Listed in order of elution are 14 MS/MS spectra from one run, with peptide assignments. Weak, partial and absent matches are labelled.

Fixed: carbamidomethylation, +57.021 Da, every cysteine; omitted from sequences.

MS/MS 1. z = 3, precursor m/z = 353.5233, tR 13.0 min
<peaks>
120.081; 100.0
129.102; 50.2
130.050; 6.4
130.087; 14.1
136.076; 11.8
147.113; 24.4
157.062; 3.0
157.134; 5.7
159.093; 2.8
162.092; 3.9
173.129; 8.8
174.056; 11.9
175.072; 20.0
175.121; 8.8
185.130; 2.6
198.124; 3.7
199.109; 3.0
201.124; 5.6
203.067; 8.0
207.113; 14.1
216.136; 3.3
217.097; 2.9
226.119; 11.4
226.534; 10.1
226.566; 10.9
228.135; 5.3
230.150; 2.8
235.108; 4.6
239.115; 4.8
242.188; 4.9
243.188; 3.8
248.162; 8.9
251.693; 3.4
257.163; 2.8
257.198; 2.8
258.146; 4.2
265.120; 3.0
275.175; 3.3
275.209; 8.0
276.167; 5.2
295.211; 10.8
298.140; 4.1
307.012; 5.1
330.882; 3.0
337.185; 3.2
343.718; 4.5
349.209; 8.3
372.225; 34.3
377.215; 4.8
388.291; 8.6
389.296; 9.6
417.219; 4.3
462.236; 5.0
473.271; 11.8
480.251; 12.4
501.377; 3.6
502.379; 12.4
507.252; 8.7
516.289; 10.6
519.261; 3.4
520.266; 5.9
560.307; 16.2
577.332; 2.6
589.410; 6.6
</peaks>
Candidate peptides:
#1 SKTYVMTTK (0.99)
Theoretical neutral mass: 1057.5478 Da
Annotation: 129.102 (y1-H2O), 147.113 (y1), 130.087 (y1-NH3), 480.251 (b4), 136.076 (immonium Y), 248.162 (y2), 349.209 (y3), 462.236 (b4-H2O), 198.124 (b2-H2O), 216.136 (b2), 199.109 (b2-NH3), 159.093 (b3++), 230.150 (y2-H2O)

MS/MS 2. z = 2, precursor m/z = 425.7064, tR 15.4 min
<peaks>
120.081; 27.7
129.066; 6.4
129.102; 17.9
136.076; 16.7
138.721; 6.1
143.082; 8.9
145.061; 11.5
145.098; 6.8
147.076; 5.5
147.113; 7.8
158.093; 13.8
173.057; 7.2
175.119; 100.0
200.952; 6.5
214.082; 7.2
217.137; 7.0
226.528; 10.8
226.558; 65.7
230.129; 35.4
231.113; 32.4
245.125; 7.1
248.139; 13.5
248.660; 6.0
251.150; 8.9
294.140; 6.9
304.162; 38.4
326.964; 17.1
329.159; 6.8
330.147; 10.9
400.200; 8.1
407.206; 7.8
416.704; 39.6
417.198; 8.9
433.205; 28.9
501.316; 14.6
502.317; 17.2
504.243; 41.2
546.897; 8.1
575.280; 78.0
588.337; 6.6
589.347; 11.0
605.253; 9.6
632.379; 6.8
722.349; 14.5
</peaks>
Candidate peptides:
#1 QFAAEER (0.99)
Theoretical neutral mass: 849.3981 Da
Annotation: 175.119 (y1), 575.280 (y5), 504.243 (y4), 416.704 (p-H2O++), 304.162 (y2), 433.205 (y3), 120.081 (immonium F), 722.349 (y6), 158.093 (y1-NH3), 248.139 (a2), 330.147 (b3-NH3), 417.198 (p-NH3++), 143.082 (internal AA), 400.200 (b4-H2O), 329.159 (b3-H2O)

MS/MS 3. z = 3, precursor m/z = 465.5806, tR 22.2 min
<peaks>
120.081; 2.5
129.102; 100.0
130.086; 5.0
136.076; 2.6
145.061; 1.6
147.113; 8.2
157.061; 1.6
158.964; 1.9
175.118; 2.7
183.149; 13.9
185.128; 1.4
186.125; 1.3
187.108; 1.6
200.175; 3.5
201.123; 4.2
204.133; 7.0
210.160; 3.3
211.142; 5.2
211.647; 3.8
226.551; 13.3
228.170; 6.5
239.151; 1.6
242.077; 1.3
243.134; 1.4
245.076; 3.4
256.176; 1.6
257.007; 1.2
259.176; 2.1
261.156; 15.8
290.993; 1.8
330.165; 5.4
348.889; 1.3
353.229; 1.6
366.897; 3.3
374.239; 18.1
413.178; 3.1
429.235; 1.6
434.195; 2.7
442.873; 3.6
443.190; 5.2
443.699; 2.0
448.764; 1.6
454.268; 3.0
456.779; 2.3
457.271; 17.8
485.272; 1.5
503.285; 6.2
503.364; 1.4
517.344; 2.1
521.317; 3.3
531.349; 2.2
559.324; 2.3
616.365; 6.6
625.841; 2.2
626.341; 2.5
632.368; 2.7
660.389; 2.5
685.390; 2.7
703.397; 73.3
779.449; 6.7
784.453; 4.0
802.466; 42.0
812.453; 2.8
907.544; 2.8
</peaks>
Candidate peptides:
#1 GSDEVKFDTLRK (0.90)
Theoretical neutral mass: 1393.7201 Da
Annotation: 129.102 (y1-H2O), 147.113 (y1), 779.449 (y6), 130.086 (y1-NH3), 454.268 (y7++), 907.544 (y7), 632.368 (y5), 120.081 (immonium F), 626.341 (y10++ 13C), 559.324 (y9-H2O++), 625.841 (y10++), 259.176 (y4++), 517.344 (y4), 145.061 (b2), 242.077 (b3-H2O)
Probable co-eluting peptide: KVSLELGGK/2 at m/z 465.78, with 204.133 (y2), 228.170 (b2), 261.156 (y3), 374.239 (y4), 503.285 (y5), 616.365 (y6), 703.397 (y7), 784.453 (b8), 802.466 (y8)

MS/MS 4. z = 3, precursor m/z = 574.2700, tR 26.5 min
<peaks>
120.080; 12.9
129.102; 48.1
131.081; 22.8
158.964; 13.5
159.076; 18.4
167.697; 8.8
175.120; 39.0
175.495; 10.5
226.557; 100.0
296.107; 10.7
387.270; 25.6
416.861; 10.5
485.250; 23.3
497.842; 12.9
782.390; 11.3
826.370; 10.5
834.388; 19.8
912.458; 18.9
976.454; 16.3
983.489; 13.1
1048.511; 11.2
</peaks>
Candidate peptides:
#1 ASGTNDKAGSM(+15.99)SIFYR (0.90)
Theoretical neutral mass: 1719.7886 Da
Annotation: 175.120 (y1), 485.250 (y3), 131.081 (a2), 912.458 (y8-CH4SO), 159.076 (b2), 976.454 (y8), 983.489 (y9-CH4SO), 120.080 (immonium F)

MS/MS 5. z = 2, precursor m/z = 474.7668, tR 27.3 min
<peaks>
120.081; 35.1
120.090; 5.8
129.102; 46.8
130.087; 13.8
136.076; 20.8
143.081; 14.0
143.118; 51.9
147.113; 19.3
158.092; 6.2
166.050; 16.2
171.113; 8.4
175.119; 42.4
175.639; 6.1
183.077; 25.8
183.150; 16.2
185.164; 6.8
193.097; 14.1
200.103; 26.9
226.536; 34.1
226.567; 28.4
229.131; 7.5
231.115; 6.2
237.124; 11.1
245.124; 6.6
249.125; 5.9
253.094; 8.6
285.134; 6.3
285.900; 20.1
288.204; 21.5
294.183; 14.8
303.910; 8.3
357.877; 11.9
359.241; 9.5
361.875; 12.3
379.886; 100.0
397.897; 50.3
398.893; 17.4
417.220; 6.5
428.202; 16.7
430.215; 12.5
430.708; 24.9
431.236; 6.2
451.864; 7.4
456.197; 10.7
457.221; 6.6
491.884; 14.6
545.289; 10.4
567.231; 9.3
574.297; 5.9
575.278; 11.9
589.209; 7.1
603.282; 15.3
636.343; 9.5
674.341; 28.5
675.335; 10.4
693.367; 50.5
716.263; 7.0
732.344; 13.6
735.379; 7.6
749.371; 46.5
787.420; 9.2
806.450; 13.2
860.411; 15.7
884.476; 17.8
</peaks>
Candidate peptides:
#1 AALGGAYVAR (0.90)
Theoretical neutral mass: 947.5189 Da
Annotation: 693.367 (y7), 175.119 (y1), 136.076 (immonium Y), 143.081 (b2), 806.450 (y8), 636.343 (y6), 229.131 (y2-NH3), 158.092 (y1-NH3)

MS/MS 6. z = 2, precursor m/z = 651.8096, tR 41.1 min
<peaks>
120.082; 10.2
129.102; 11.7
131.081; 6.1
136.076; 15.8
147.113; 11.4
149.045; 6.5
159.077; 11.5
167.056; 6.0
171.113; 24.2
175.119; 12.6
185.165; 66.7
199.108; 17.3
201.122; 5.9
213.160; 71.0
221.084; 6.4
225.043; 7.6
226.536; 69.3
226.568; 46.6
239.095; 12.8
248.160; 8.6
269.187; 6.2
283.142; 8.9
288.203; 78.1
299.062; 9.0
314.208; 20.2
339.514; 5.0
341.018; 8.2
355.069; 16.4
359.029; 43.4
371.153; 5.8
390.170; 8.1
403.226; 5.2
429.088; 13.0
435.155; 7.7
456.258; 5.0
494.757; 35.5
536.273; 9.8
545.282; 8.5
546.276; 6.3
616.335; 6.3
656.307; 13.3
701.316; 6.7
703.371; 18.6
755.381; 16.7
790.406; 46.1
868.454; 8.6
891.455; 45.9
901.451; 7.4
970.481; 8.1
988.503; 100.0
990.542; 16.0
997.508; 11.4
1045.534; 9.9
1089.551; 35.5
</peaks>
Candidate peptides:
#1 SAM(+15.99)EIVGYGMTK (0.90)
Theoretical neutral mass: 1301.5996 Da
Annotation: 755.381 (y7), 136.076 (immonium Y), 656.307 (y6), 129.102 (y1-H2O), 159.077 (b2), 147.113 (y1), 997.508 (y9), 248.160 (y2), 868.454 (y8), 435.155 (b4), 131.081 (a2)
Probable co-eluting peptide: LVTPTSSNVDLR/2 at m/z 651.36, with 175.119 (y1), 213.160 (b2), 288.203 (y2), 314.208 (b3), 703.371 (y6), 790.406 (y7), 891.455 (y8), 988.503 (y9), 1089.551 (y10)

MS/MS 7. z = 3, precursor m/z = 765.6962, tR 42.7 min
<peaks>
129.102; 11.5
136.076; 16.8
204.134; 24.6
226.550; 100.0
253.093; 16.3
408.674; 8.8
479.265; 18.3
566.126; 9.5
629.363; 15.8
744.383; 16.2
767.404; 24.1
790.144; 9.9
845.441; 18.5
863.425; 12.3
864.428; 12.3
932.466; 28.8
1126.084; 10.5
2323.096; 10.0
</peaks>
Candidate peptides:
#1 LLHDPATDAEDNASTDGSPALGK (0.90)
Theoretical neutral mass: 2294.0662 Da
Annotation: 932.466 (y10), 204.134 (y2), 845.441 (y9), 479.265 (b4), 744.383 (y8), 629.363 (y7), 864.428 (b8 13C), 863.425 (b8), 129.102 (y1-H2O)

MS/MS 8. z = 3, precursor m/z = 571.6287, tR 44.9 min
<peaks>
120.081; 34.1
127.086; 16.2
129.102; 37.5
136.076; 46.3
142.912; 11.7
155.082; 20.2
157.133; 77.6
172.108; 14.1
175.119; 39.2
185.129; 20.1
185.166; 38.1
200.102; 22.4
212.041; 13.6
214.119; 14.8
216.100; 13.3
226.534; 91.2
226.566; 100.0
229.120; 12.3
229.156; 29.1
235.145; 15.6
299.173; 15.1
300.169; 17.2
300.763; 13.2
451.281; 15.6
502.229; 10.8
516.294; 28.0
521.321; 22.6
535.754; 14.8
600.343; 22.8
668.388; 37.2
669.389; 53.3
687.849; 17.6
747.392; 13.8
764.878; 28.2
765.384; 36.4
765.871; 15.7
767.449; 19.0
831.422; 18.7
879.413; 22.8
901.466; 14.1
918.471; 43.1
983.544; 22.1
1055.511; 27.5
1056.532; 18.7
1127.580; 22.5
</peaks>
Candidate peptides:
#1 ALGPTFAHSLSDGGVQR (0.90)
Theoretical neutral mass: 1711.8642 Da
Annotation: 157.133 (a2), 918.471 (y9), 175.119 (y1), 765.384 (y15++ 13C), 120.081 (immonium F), 764.878 (y15++), 516.294 (y5), 1055.511 (y10), 185.129 (b2), 831.422 (y8), 687.849 (y13++), 214.119 (internal GGV)

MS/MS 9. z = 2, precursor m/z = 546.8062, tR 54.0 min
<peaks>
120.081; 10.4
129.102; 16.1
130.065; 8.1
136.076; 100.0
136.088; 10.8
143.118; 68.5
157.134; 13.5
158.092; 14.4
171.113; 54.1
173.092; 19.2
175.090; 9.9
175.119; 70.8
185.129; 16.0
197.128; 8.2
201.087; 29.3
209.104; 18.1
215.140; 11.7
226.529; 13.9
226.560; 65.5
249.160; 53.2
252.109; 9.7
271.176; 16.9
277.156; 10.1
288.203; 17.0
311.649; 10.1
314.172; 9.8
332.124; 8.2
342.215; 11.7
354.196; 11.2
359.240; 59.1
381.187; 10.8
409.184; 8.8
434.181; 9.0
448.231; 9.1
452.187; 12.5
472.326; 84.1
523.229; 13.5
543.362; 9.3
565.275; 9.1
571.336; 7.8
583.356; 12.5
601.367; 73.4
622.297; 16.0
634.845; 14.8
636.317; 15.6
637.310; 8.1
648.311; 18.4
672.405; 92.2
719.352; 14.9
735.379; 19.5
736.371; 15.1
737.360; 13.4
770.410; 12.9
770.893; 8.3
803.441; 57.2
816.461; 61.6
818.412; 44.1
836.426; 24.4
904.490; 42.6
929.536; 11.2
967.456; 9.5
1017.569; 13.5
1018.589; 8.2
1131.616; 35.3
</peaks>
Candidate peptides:
#1 YLGTDAIAIR (0.99)
Theoretical neutral mass: 1091.5975 Da
Annotation: 136.076 (immonium Y), 472.326 (y4), 175.119 (y1), 816.461 (y8), 359.240 (y3), 249.160 (a2), 288.203 (y2), 271.176 (y2-NH3), 158.092 (y1-NH3), 342.215 (y3-NH3), 929.536 (y9), 277.156 (b2), 543.362 (y5)

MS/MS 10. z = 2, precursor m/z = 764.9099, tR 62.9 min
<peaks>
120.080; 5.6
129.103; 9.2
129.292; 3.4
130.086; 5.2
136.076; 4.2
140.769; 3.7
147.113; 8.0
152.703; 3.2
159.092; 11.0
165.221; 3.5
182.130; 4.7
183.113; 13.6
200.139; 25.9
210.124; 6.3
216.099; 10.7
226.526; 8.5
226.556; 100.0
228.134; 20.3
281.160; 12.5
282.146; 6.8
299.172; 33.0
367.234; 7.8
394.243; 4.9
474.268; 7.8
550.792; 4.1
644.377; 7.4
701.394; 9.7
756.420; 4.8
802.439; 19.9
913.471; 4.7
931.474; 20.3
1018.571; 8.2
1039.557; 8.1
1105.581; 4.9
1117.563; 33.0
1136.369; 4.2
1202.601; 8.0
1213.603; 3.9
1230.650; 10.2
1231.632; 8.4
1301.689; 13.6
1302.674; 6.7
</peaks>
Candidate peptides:
#1 QVAIWETGGLNNVK (0.99)
Theoretical neutral mass: 1527.8045 Da
Annotation: 299.172 (b3), 1117.563 (y10), 200.139 (a2), 228.134 (b2), 802.439 (y8), 1301.689 (y12), 281.160 (b3-H2O), 159.092 (immonium W), 216.099 (internal TGG), 1230.650 (y11), 701.394 (y7), 129.103 (y1-H2O), 147.113 (y1), 474.268 (y4), 644.377 (y6), 282.146 (b3-NH3), 210.124 (b2-H2O), 130.086 (y1-NH3), 394.243 (b4-H2O), 913.471 (y9-H2O)

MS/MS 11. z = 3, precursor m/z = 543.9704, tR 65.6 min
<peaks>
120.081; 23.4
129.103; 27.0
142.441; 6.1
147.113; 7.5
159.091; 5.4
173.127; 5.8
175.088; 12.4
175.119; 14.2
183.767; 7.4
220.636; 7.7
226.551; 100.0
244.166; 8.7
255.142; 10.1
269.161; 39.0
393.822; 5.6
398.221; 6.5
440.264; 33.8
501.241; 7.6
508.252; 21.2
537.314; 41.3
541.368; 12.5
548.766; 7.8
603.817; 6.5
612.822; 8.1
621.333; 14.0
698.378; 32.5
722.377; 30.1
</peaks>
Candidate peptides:
#1 LREIGEPITLFGER (0.90)
Theoretical neutral mass: 1628.8886 Da
Annotation: 698.378 (b6), 722.377 (y6), 120.081 (immonium F), 508.252 (y4), 175.119 (y1), 621.333 (y5), 398.221 (b7++)

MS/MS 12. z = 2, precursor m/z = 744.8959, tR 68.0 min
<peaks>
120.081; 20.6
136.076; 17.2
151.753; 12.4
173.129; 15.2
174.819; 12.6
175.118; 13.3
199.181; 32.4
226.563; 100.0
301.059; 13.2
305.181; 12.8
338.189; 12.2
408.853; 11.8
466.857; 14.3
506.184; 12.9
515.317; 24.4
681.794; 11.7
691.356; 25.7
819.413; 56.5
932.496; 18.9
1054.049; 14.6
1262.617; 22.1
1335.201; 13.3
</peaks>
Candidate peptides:
#1 LLDNTIQSLGQMR (0.90)
Theoretical neutral mass: 1487.7766 Da
Annotation: 819.413 (y7), 199.181 (a2), 691.356 (y6), 1262.617 (y11), 932.496 (y8), 175.118 (y1)

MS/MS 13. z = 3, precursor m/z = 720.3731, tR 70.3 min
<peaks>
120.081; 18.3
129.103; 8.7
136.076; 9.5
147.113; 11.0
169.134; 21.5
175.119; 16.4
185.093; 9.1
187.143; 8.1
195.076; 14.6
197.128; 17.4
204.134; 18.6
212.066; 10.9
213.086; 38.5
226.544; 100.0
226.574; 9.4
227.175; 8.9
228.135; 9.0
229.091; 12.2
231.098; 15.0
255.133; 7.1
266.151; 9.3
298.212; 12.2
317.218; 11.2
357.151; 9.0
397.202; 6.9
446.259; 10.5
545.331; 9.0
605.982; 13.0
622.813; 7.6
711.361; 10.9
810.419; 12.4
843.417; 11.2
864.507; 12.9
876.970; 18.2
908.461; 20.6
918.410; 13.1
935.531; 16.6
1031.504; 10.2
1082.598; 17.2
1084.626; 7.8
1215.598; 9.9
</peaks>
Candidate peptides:
#1 ETLPVVM(+15.99)GHEFSGTIVELGK (0.90)
Theoretical neutral mass: 2158.0980 Da
Annotation: 213.086 (b2-H2O), 908.461 (y17++), 204.134 (y2), 120.081 (immonium F), 231.098 (b2), 605.982 (y17+++), 810.419 (y15++), 317.218 (y3), 843.417 (b8), 147.113 (y1), 446.259 (y4), 545.331 (y5), 129.103 (y1-H2O)

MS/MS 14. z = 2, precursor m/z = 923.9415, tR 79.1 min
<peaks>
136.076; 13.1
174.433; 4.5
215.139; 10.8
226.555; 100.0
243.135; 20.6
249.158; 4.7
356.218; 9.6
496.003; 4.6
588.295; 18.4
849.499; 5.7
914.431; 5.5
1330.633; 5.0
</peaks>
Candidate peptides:
#1 ELLYYDYADLPADASK (0.60)
#2 another sequence or form (0.40)
Annotation: 243.135 (b2), 588.295 (y6), 136.076 (immonium Y), 215.139 (a2), 356.218 (b3)

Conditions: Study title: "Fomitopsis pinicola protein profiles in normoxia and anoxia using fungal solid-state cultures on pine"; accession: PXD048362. Sample organism: Fomitopsis pinicola. Proteins run briefly into SDS-PAGE, excised as a single band, trypsin digested; peptides analysed by LC-MS/MS on an Orbitrap (Q-Exactive HF / Exploris 480). Digestion protease: trypsin. Mass spectrometer: Orbitrap Exploris 480.